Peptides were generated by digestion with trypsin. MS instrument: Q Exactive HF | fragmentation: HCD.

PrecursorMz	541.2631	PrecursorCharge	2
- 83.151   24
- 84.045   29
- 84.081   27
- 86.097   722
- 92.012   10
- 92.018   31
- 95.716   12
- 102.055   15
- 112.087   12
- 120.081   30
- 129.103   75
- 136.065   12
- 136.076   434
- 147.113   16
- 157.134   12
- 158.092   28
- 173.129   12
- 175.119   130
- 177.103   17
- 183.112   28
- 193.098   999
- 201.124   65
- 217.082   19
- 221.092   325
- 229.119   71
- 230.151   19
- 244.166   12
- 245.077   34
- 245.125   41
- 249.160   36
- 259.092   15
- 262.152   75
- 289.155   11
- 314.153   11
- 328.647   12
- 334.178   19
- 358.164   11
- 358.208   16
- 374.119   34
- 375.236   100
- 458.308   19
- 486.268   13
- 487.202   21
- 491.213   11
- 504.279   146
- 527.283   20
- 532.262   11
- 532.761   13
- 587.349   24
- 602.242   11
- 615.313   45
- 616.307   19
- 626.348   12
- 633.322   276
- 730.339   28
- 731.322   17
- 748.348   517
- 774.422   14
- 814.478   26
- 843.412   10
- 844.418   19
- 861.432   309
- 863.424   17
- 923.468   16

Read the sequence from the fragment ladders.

From precursor m/z 541.2631 and charge 2+, the neutral mass comes to 1080.512 Da.

y ladder (C-terminus first), start = water + proton (19.018):
y1 175.119: +156.101 = R
y2 262.152: +87.033 = S
y3 375.236: +113.084 = L/I
y4 504.279: +129.043 = E
y5 633.322: +129.043 = E
y6 748.348: +115.026 = D
y7 861.432: +113.084 = L/I
MH+ minus the last y ion: 220.09 = perhaps G + Y (order unknown)

Stepping through the b ions from the N-terminus, beginning from a proton (1.007):
b2 221.092: +220.085 = perhaps G + Y (order unknown)
b3 334.178: +113.086 = L/I

Putting the steps together: [gap 220.085]LDEELSR. This is not a full sequence. L is written for L/I.

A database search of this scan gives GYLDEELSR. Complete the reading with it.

220.085 Da is GY, whose residues add up to 220.085.
Total: 1080.509 Da calculated, 1080.512 Da from the precursor.

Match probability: 99%
Peak identities:
84.045 imm E-H2O
86.097 imm L/I
102.055 imm E
112.087 imm R-NH3
136.076 imm Y
158.092 y(1)-NH3
173.129 internal LS-CO
175.119 y(1)
183.112 internal LS-H2O
193.098 a(2)
201.124 internal LS
217.082 internal DE-CO
221.092 b(2)
229.119 internal LD
245.077 internal DE
245.125 y(2)-NH3
259.092 internal EE
262.152 y(2)
334.178 b(3)
358.164 internal LDE
358.208 y(3)-NH3
374.119 internal DEE
375.236 y(3)
486.268 y(4)-H2O
487.202 internal LDEE
504.279 y(4)
532.262 p-H2O^2
532.761 p-H2O^2 M+1
615.313 y(5)-H2O
633.322 y(5)
730.339 y(6)-H2O
731.322 y(6)-NH3
748.348 y(6)
861.432 y(7)